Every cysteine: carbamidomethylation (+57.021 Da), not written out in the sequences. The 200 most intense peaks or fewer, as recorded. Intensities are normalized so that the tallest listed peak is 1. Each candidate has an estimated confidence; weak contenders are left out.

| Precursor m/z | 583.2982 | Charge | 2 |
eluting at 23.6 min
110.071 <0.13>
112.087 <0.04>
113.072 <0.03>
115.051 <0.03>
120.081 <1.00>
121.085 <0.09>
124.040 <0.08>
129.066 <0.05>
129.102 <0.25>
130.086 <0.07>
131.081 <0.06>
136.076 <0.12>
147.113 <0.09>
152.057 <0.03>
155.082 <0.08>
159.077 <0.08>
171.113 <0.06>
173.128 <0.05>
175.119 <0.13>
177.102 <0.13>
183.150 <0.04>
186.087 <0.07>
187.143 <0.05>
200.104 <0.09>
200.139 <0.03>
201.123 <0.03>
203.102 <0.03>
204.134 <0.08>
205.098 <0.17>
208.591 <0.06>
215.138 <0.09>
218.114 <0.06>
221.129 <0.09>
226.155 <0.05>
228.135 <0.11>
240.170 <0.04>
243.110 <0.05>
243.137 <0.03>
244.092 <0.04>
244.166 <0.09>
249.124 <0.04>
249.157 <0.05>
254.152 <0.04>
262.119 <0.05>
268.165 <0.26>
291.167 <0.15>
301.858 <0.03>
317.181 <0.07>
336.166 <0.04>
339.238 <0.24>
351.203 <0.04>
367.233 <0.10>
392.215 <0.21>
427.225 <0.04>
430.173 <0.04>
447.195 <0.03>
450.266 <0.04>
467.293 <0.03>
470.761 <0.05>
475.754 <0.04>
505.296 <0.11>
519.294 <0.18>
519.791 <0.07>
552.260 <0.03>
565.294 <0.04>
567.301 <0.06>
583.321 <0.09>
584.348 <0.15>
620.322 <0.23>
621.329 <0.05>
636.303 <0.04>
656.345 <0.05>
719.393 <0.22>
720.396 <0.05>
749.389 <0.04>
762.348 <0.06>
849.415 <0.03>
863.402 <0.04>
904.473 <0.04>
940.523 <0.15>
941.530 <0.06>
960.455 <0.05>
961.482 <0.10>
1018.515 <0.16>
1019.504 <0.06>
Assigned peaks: int. GG 115.051, imm F 120.081, imm F isotope 121.085, y1-H2O 129.102, y1-NH3 130.086, y1 147.113, a2 177.102, int. GQ 186.087, int. IT-CO 187.143, int. QV-CO 200.139, y2 204.134, b2 205.098, int. IT 215.138, int. QV 228.135, int. GGQ 243.110, b3 262.119, y3 291.167, y4 392.215, b5-NH3 430.173, b5 447.195, y5 505.296, y6 620.322, y6 isotope 621.329, y7 719.393, y7 isotope 720.396, y9 904.473, y10 961.482, y11 1018.515
Interpretation: FGGGQVDITSGK
Assignment confidence: firm
Formula: C50H80N14O18
Mass error: +3.7 ppm
Bonds covered: 10 of 11
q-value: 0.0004
Observed mass: 1164.582 Da
Specificity: one end was not made by the enzyme
Order taken from the database: G4-Q5

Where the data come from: Proteolysis: trypsin. MS2 spectra: HCD, acquired on Q Exactive.